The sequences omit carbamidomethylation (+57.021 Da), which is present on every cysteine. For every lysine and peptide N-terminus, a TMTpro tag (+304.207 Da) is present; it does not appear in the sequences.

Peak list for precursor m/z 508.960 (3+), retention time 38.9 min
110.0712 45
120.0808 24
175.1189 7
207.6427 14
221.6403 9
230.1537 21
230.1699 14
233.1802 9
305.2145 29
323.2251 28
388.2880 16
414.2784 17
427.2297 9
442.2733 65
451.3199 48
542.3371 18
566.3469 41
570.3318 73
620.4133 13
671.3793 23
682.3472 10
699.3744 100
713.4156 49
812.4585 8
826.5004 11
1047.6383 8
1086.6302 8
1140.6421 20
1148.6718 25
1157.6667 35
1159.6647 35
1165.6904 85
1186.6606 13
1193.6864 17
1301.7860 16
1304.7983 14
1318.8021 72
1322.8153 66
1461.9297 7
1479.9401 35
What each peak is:
mz,ion
699.3744,b3
570.3318,b2
442.2733,b1
713.4156,y3
451.3199,y1
110.0712,imm H
566.3469,y2
305.2145,tag ion
120.0808,imm F
671.3793,a3
542.3371,a2
414.2784,a1
826.5004,y4
682.3472,b3-NH3
221.6403,b1++
812.4585,b4
ID: HQEIFDK 0.99
PTMs: only the fixed ones; Theoretical neutral mass: 1523.8593 Da; Matched intensity: 49%; Bond coverage: 6 of 6; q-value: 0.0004; From protein: Dedicator of cyto-kinesis 1 (Dock1, A0ABK0LYE1); Location: 1727-1733

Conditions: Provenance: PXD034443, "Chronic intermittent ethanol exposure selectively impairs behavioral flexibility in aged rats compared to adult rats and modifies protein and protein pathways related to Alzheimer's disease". The biological source of the sample is Rattus norvegicus. Recorded for this sample: material: hippocampus; time: aged (70 weeks old at start); tmt mix: ethanol gavage and water gavage rats; fraction: 24. For digestion, trypsin was used. Instrument for these spectra: Q Exactive HF.